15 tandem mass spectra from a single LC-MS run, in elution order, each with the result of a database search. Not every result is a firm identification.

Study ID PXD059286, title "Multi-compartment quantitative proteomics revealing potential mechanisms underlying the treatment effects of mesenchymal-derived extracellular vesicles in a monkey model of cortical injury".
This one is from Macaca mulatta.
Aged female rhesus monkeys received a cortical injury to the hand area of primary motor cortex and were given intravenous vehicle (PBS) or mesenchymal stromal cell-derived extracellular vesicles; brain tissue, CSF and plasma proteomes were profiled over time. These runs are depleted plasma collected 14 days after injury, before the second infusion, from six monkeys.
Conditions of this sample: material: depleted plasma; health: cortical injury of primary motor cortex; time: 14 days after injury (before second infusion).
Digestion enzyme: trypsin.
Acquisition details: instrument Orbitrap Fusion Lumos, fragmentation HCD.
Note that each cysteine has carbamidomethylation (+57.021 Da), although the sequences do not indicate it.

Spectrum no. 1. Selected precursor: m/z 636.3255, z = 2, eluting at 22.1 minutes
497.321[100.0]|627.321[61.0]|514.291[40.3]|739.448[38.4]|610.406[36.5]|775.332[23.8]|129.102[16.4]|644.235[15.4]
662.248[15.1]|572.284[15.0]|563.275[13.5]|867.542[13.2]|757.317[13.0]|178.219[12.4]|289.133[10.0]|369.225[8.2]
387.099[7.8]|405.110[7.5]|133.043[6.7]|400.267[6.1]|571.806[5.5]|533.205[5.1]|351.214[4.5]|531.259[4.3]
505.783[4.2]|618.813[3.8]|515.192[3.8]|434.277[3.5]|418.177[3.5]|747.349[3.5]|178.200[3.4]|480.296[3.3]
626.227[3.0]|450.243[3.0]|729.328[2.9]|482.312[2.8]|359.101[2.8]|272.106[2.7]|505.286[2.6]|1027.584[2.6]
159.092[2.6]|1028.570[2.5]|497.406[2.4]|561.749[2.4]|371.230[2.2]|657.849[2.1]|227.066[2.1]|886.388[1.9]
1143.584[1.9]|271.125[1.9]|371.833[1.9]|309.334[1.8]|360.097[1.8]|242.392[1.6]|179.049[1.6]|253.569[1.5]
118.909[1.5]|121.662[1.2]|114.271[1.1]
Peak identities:
- y1, 179.049
- y4, 533.205
- y5, 662.248
- y6, 775.332
- b4, 497.321
- b5, 610.406
- b6, 739.448
- y4-H2O, 515.192
- y5-H2O, 644.235
- y6-H2O, 757.317
- b4-NH3, 480.296
- precursor-H2O++, 627.321
- imm C(cam), 133.043
Top hit: LRNLIEPEQC - low
Measured neutral mass: 1270.636 Da

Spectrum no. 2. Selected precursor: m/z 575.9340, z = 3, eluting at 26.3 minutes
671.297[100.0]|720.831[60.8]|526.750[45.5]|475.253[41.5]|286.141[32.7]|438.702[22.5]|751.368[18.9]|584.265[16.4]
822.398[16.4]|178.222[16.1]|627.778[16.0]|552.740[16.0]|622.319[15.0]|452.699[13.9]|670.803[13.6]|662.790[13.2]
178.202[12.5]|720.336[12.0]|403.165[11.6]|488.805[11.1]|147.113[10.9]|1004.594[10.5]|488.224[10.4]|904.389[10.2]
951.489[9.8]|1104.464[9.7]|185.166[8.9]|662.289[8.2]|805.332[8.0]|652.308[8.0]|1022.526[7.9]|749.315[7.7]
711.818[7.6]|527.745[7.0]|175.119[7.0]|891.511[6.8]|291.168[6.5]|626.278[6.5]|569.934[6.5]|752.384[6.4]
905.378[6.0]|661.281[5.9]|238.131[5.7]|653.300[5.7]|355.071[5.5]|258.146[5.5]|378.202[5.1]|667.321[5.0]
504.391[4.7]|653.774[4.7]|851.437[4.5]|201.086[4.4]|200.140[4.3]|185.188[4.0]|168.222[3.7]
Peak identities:
- y1, 147.113
- y3, 291.168
- y4, 378.202
- y5, 475.253
- y5++, 238.131
- y6, 622.319
- y7, 751.368
- y8, 822.398
- b6, 661.281
- b8, 805.332
- b8++, 403.165
- b9, 904.389
- b9++, 452.699
- b10++, 488.224
- b11, 1104.464
- b11++, 552.740
- b12++, 626.278
- precursor-H2O+++, 569.934
Top hit: [-18.0106]-ETSSHHSGVAEFPSSGK - low
Measured neutral mass: 1724.780 Da

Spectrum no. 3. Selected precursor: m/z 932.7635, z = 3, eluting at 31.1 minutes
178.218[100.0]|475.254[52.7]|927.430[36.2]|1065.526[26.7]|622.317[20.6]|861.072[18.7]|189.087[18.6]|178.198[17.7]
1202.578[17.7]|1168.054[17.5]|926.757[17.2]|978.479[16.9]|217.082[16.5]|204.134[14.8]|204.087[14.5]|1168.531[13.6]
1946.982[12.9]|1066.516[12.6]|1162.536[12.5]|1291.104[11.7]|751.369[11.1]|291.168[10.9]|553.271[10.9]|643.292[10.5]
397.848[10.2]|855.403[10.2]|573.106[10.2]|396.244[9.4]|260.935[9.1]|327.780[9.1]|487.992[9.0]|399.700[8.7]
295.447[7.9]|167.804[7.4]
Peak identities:
- y2, 204.134
- y3, 291.168
- y5, 475.254
- y6, 622.317
- y7, 751.369
- y10, 978.479
- y11, 1065.526
- y12, 1202.578
- y22++, 1168.054
- b2, 217.082
- y18-H2O++, 927.430
- a2, 189.087
- precursor-H2O+++, 926.757
Top hit: SESGTFTNTKETSSHHSGVAEFPSSGK - high
Matched intensity: 46% | Measured neutral mass: 2795.269 Da | Specificity: one end was not made by the enzyme

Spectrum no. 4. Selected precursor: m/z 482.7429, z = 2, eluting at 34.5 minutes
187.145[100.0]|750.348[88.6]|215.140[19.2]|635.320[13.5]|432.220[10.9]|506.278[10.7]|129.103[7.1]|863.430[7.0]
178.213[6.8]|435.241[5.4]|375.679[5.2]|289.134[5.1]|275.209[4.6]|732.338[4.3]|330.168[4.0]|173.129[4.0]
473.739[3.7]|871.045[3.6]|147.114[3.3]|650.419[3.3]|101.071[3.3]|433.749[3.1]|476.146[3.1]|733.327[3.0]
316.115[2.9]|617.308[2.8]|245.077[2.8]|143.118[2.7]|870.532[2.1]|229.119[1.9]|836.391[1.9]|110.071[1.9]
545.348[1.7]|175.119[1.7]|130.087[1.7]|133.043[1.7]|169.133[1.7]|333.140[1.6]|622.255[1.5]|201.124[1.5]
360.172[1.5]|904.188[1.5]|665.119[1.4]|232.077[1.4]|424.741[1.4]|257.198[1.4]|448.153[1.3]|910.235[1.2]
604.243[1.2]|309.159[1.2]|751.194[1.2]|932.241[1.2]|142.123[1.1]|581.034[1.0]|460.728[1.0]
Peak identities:
- y1, 147.114
- y2, 275.209
- y3, 435.241
- y4, 506.278
- y5, 635.320
- y6, 750.348
- y6++, 375.679
- y7, 863.430
- y7++, 432.220
- b2, 215.140
- b3, 330.168
- y1-H2O, 129.103
- y1-NH3, 130.087
- y2-H2O, 257.198
- y5-H2O, 617.308
- y5-H2O++, 309.159
- y6-H2O, 732.338
- y6-NH3, 733.327
- a2, 187.145
- precursor-H2O++, 473.739
- int(LD-CO), 201.124
- int(LD), 229.119
- int(AC), 232.077
- int(DE), 245.077
- int(CK), 289.134
- int(DEA), 316.115
- int(ACK), 360.172
- int(DEAC), 476.146
- imm C(cam), 133.043
Top hit: TLDEACKK - very high
Matched intensity: 85% | Measured neutral mass: 963.471 Da | Specificity: one end was not made by the enzyme

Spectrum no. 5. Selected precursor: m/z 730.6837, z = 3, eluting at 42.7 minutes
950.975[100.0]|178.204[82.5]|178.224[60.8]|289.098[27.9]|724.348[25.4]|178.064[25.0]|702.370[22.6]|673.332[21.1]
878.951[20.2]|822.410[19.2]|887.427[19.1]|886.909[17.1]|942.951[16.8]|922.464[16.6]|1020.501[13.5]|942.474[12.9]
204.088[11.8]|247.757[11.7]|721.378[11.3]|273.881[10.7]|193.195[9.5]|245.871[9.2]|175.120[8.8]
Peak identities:
- y12++, 822.410
- y13++, 878.951
- y14++, 922.464
- y15++, 950.975
- b2, 289.098
- y15-NH3++, 942.474
Top hit: CQGSLETQEYRLYREEK picked at isotope +1 - high
Matched intensity: 34% | Measured neutral mass: 2189.029 Da (M+1 peak)

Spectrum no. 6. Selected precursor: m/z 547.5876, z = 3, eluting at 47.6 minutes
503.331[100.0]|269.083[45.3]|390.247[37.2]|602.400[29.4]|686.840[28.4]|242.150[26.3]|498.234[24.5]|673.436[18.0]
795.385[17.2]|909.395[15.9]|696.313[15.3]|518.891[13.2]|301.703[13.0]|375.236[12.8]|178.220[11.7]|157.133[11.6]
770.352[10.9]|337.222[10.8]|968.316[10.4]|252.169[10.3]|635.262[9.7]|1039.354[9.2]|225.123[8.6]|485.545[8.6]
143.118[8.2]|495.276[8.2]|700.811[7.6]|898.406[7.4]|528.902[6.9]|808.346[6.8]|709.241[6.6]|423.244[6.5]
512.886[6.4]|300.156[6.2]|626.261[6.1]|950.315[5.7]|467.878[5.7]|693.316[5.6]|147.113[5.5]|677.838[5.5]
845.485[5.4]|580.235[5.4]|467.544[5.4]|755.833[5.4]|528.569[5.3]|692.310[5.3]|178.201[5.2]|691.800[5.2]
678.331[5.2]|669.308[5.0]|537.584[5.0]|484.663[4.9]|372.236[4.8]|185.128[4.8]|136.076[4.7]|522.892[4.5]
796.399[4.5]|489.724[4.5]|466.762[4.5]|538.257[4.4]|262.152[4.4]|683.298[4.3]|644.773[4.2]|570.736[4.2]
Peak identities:
- y1, 147.113
- y3, 390.247
- y4, 503.331
- y4++, 252.169
- y5, 602.400
- y5++, 301.703
- y6, 673.436
- y6++, 337.222
- y8, 845.485
- y8++, 423.244
- y9++, 466.762
- y10++, 495.276
- b2, 242.150
- b6, 709.241
- b9, 968.316
- b10, 1039.354
- y3-H2O, 372.236
- b2-NH3, 225.123
- b9-H2O, 950.315
Top hit: IQIEDGSGDAVLSRK and an iron(III) ion in place of three protons (+52.911 Da), position not fixed by the fragments - high
Measured neutral mass: 1639.741 Da

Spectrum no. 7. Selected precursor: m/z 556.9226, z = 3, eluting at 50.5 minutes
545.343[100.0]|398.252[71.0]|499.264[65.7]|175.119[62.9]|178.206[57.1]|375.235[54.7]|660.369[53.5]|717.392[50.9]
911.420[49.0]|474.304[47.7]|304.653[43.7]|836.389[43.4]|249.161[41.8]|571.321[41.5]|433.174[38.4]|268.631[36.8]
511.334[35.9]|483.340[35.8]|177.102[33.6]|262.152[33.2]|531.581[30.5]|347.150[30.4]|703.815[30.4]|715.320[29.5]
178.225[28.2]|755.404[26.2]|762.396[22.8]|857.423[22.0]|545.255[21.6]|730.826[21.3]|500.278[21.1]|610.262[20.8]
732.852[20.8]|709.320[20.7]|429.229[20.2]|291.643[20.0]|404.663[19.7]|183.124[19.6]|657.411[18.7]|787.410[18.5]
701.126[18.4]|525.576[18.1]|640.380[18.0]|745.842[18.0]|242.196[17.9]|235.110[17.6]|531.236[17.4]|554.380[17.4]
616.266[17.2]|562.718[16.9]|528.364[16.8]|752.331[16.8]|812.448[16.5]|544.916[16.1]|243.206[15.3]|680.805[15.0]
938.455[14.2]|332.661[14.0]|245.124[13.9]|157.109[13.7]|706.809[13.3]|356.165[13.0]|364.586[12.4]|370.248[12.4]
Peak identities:
- y1, 175.119
- y2, 262.152
- y3, 375.235
- y4, 474.304
- y5, 545.343
- y6, 660.369
- y7, 717.392
- b3, 398.252
- b4, 511.334
- b5++, 347.150
- b6++, 404.663
- b7++, 433.174
- b10++, 562.718
- y1-H2O, 157.109
- y2-NH3, 245.124
- a2, 242.196
- a4, 483.340
Top hit: RIQIEDGSGDAVLSR, carrying an iron(III) ion in place of three protons (+52.911 Da) at an undetermined site - high
Measured neutral mass: 1667.746 Da

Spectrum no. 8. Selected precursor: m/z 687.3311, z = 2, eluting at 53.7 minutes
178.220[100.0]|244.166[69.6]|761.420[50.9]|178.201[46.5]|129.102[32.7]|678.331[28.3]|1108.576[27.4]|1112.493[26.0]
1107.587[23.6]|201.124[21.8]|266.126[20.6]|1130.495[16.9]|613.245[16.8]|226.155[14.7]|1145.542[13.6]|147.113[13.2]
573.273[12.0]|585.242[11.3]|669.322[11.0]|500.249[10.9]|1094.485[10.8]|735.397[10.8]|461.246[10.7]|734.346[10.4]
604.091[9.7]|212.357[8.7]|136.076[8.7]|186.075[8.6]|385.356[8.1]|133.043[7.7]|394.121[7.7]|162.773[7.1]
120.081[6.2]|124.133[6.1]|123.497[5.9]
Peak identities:
- y1, 147.113
- y2, 244.166
- y7, 761.420
- y10, 1145.542
- y10++, 573.273
- b5, 613.245
- b10, 1130.495
- y1-H2O, 129.102
- y2-H2O, 226.155
- b10-H2O, 1112.493
- a2, 201.124
- a5, 585.242
- precursor-H2O++, 678.331
- imm C(cam), 133.043
- imm Y, 136.076
Top hit: EVSCHPGYSLPK - high
Matched intensity: 50% | Measured neutral mass: 1372.648 Da | Specificity: one end was not made by the enzyme

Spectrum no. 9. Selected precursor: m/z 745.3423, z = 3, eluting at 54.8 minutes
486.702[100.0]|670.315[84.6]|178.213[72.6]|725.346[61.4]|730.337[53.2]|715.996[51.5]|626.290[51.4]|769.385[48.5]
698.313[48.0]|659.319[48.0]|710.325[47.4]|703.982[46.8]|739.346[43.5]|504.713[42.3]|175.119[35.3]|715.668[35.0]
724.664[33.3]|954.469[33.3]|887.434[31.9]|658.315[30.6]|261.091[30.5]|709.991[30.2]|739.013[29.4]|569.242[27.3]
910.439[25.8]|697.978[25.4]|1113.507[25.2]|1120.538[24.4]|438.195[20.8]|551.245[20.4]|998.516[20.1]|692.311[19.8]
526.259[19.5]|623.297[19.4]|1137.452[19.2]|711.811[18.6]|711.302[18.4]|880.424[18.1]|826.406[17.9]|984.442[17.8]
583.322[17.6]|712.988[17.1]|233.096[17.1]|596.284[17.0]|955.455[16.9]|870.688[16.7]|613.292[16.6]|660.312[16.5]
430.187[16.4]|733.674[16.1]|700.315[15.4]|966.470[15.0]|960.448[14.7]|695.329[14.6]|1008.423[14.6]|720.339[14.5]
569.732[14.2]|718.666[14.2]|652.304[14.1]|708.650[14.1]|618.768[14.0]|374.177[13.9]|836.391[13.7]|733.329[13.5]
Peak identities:
- y1, 175.119
- y4, 526.259
- y5, 613.292
- y6, 670.315
- y7, 769.385
- y13++, 711.302
- b2, 261.091
- b3, 374.177
- b5, 659.319
- b9, 984.442
- b10, 1137.452
- b10++, 569.242
- b11++, 618.768
- b13++, 733.329
- y6-H2O, 652.304
- y8-NH3, 880.424
- a2, 233.096
- precursor-H2O+++, 739.346
Top hit: MELERPGGNEVTQVGSTSYR, carrying an aluminium ion in place of three protons (+23.958 Da) at an undetermined site - high
Measured neutral mass: 2233.005 Da

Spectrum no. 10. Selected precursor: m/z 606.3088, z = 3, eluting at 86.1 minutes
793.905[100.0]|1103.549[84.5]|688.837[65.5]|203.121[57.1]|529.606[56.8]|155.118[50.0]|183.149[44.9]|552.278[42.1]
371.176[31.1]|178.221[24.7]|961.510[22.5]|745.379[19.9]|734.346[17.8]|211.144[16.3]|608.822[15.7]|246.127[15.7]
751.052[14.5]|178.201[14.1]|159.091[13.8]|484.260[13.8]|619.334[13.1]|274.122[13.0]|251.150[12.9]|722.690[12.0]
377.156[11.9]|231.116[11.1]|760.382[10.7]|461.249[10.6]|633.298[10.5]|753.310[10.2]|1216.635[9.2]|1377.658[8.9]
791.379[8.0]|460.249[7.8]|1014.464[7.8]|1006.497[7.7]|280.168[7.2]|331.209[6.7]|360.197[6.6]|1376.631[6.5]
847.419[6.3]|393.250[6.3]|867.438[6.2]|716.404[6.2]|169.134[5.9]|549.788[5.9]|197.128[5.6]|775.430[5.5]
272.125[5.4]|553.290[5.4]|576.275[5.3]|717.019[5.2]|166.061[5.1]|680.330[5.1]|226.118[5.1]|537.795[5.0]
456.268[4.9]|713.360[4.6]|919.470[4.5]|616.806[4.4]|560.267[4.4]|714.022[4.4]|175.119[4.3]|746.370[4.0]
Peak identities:
- y1, 175.119
- y3, 331.209
- y4, 460.249
- y8, 919.470
- y9, 1006.497
- y10, 1103.549
- y10++, 552.278
- y11, 1216.635
- y11++, 608.822
- y12++, 688.837
- y13++, 745.379
- y14++, 793.905
- y14+++, 529.606
- b2, 231.116
- a2, 203.121
- int(PI-CO), 183.149
- int(PI), 211.144
- int(KD[-18.0106]), 226.118
- int(IC-CO), 246.127
- int(IC), 274.122
- int(PIC), 371.176
- int(PICL), 484.260
Top hit: VMPICLPSKD[-18.0106]YAEVGR - moderate
Measured neutral mass: 1815.905 Da

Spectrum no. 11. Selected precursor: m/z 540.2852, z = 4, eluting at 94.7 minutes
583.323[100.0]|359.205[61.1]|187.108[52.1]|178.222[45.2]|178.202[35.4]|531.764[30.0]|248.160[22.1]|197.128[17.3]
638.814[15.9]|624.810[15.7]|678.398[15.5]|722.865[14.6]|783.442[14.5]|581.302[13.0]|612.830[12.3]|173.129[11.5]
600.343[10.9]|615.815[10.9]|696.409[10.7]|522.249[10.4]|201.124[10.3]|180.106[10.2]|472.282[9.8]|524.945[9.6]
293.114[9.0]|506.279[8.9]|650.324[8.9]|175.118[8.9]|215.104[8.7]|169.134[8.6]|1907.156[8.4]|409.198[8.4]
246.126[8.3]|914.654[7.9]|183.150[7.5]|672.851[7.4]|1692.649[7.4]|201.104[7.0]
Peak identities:
- y1, 175.118
- y3, 359.205
- y3++, 180.106
- y4, 472.282
- y5, 583.323
- y6, 696.409
- y7, 783.442
- y11++, 612.830
- b2, 215.104
- b10++, 581.302
- b11++, 638.814
- y6-H2O, 678.398
- b13-H2O++, 722.865
- a2, 187.108
- int(VP-CO), 169.134
- int(SI-CO), 173.129
- int(VP), 197.128
- int(SI), 201.124
Top hit: DVPDHKELNLDVSIQ[-17.0265]LPSR - very low; DVPDHKELNLDVSLQ[-17.0265]LPSR - very low
Measured neutral mass: 2157.112 Da

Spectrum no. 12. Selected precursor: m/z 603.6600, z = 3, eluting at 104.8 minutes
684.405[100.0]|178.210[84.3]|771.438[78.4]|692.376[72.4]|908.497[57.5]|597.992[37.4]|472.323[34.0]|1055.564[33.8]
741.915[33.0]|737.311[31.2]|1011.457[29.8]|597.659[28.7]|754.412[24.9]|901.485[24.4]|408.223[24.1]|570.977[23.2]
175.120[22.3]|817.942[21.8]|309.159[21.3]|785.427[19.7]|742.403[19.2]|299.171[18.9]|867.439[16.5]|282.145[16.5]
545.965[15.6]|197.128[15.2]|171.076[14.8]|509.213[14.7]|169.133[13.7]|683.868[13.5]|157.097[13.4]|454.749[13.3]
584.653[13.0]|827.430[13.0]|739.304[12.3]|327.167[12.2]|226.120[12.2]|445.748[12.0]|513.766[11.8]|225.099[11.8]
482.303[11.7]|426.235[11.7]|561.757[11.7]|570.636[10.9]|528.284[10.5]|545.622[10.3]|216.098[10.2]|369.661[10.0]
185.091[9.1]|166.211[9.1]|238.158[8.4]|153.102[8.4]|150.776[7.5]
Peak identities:
- y1, 175.120
- y4, 472.323
- y6, 684.405
- y7, 771.438
- y8, 908.497
- y8++, 454.749
- y9, 1055.564
- y9++, 528.284
- y12++, 692.376
- y13++, 741.915
- y14++, 785.427
- y16+++, 584.653
- b2, 157.097
- b4, 327.167
- b5, 426.235
- b8, 754.412
- b9, 901.485
- b16++, 817.942
- y8-H2O++, 445.748
- y12-NH3++, 683.868
- b4-H2O, 309.159
- b5-H2O, 408.223
- a4, 299.171
- precursor-H2O+++, 597.659
- precursor-NH3+++, 597.992
- int(T[-18.0106]S), 171.076
- int(SP), 185.091
- int(SQ), 216.098
- int(HS), 225.099
Top hit: GVT[-18.0106]SVSQIFHSPDLAIR - moderate; GVTS[-18.0106]VSQIFHSPDLAIR - very low
Measured neutral mass: 1807.958 Da

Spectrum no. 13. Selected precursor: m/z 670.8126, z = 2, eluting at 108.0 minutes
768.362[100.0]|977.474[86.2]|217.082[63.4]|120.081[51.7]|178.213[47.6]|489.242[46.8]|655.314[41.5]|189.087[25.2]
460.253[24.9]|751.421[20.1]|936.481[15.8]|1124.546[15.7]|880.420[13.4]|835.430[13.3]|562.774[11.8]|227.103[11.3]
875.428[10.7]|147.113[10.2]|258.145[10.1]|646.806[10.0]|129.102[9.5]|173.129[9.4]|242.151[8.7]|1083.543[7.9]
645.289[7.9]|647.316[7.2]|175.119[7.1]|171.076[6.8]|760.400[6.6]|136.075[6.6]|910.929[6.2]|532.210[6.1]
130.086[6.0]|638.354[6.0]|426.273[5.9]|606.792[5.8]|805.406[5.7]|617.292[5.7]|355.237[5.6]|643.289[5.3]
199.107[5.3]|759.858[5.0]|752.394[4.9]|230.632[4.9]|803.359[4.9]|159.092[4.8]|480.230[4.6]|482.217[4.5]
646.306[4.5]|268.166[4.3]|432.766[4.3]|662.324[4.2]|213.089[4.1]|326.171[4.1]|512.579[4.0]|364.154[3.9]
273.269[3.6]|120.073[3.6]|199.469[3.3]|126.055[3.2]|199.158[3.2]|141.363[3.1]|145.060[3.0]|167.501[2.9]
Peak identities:
- y1, 147.113
- y6, 880.420
- y7, 977.474
- y7++, 489.242
- y8, 1124.546
- y8++, 562.774
- b2, 217.082
- b3, 364.154
- y1-H2O, 129.102
- y1-NH3, 130.086
- y3-H2O, 460.253
- y4-NH3, 647.316
- y7-H2O++, 480.230
- a2, 189.087
- int(PE-CO), 199.107
- int(PE), 227.103
- imm F, 120.081
- imm W, 159.092
Top hit: SEFPESWLW[+31.9898]K - very low; SEFPESW[+31.9898]LWK - very low
Measured neutral mass: 1339.611 Da

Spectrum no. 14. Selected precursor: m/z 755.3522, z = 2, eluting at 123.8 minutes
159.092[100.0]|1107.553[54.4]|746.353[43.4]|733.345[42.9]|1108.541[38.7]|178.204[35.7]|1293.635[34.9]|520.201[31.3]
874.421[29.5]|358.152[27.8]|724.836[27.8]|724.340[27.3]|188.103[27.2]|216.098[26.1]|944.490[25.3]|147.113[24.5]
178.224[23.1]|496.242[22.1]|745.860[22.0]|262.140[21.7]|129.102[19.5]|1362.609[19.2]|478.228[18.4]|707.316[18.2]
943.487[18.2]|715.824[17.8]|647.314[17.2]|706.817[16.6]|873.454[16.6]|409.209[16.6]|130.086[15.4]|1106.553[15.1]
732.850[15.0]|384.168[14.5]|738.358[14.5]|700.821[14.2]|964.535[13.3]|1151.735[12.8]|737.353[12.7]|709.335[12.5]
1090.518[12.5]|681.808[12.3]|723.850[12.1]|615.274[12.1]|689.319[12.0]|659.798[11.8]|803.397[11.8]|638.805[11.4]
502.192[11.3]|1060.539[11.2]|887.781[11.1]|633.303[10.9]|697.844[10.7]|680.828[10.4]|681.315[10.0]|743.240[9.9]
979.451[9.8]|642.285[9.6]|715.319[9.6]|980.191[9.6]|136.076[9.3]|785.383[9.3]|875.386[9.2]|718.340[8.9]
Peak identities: nothing assigned
Top hit: not identified
Measured neutral mass: 1508.690 Da

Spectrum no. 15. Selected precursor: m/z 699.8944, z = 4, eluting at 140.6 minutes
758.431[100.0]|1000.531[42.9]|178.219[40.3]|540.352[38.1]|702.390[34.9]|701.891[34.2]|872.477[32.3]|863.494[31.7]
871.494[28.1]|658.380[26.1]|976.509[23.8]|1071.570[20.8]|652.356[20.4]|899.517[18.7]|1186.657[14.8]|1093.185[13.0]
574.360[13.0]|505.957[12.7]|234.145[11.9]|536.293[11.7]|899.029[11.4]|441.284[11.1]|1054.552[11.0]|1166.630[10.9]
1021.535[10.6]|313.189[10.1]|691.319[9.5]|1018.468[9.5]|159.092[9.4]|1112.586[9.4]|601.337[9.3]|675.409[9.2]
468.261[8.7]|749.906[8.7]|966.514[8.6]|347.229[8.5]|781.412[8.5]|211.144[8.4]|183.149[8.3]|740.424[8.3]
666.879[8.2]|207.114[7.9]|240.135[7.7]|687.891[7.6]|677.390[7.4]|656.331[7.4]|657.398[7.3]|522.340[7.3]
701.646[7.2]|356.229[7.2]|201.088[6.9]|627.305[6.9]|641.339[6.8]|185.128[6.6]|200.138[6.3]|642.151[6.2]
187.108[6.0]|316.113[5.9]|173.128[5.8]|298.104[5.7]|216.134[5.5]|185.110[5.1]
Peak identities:
- y2, 234.145
- y3, 347.229
- y5, 574.360
- y6, 675.409
- y8, 871.494
- y9, 1000.531
- y10, 1071.570
- y10++, 536.293
- b2, 185.128
- b3, 313.189
- b4, 441.284
- b5, 540.352
- b11, 1166.630
- b12++, 652.356
- b13++, 701.891
- b13+++, 468.261
- b14++, 758.431
- b14+++, 505.957
- b16++, 863.494
- b17++, 899.029
- y2-H2O, 216.134
- y6-H2O, 657.398
- y6-NH3, 658.380
- y10-NH3, 1054.552
- y19-NH3++, 1021.535
- b5-H2O, 522.340
- int(LP-CO), 183.149
- int(AE), 201.088
- int(LP), 211.144
- int(AED[-18.0106]), 298.104
- int(QKV), 356.229
- int(PTADLE), 627.305
- b13++ iso1, 702.390
Top hit: LAQKVPTADLEHVLPLAED[-18.0106]VTNILSK - moderate; LAQKVPTADLEHVLPLAEDVT[-18.0106]NILSK - very low
Measured neutral mass: 2795.548 Da